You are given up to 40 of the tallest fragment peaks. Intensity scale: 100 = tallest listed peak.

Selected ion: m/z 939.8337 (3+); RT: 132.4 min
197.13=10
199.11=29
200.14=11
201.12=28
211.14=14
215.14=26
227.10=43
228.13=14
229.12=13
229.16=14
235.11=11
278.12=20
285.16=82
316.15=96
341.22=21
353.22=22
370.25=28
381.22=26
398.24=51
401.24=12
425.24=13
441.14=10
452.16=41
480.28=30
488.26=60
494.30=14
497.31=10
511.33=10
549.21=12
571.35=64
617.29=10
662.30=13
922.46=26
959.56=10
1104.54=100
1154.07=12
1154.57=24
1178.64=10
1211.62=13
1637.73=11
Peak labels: 571.35 y5; 959.56 y8; 480.28 y8(2+); 1104.54 y18(2+); 1154.07 y19(2+); 285.16 b3; 398.24 b4; 511.33 b5; 381.22 b4-NH3; 494.30 b5-NH3; 370.25 a4; 341.22 int(NLL); 425.24 int(PVLD); 1154.57 y19(2+) M+1
Match: IGNLLVPNDNYC(+57.02)KLEDFIQPVLDK
Confidence: 90%
Not ruled out: none
Modified residues: carbamidomethylation on C12; Error: +13.3 ppm; Backbone bonds with an ion: 6 of 23; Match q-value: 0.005; Source protein: deoxyhypusine synthase (NEMVEDRAFT_v1g172583, A7SNR4); Species: Nematostella vectensis; Order not fixed by the main ion series: I1-N3, P7-D16, F17-Q19, P20-K24

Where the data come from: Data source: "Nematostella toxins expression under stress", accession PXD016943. The sample originates from Nematostella vectensis. The sample: material: whole polyps (3 females pooled); strain: North Carolina population; treatment: control (20 °C, normal conditions). The protein sample was treated with trypsin for digestion. Spectra were acquired by HCD fragmentation; the instrument was Q Exactive.